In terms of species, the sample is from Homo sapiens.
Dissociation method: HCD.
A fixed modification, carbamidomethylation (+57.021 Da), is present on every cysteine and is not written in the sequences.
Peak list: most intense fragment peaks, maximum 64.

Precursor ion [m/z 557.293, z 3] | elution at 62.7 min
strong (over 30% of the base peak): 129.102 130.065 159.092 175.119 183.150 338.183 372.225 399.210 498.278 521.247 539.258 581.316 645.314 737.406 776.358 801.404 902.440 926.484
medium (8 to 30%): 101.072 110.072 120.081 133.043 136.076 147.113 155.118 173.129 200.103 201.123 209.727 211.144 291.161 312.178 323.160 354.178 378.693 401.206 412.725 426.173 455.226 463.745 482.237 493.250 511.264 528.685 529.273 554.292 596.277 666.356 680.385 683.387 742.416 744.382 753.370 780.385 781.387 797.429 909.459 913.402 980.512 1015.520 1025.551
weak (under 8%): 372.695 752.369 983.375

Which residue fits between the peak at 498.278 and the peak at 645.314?
The match is methionine (M) with oxidation: gap 147.036, residue mass 147.035.

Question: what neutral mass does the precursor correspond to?
Take the m/z, subtract 1.00728, multiply what remains by 3, and you get 1668.857 Da.

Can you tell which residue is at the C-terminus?
Residue: arginine (R).

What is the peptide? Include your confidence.
KLAQANGWGVM(+15.99)VSHR, 99%

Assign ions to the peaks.
immonium Q at 101.072; immonium H at 110.072; immonium W at 159.092; y1 at 175.119; y5-64^2 at 291.161; y2 at 312.178; y5^2 at 323.160; y6^2 at 372.695; y3 at 399.210; y7^2 at 401.206; b9^2 at 463.745; y4 at 498.278; y5-64 at 581.316; y5 at 645.314; b7-17 at 666.356; y6-64 at 680.385; b7 at 683.387; y7-64 at 737.406; y6 at 744.382; y7 at 801.404; b9-17 at 909.459; b9 at 926.484; y9-64 at 980.512; b10 at 1025.551

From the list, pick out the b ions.
b7, b9 and b10.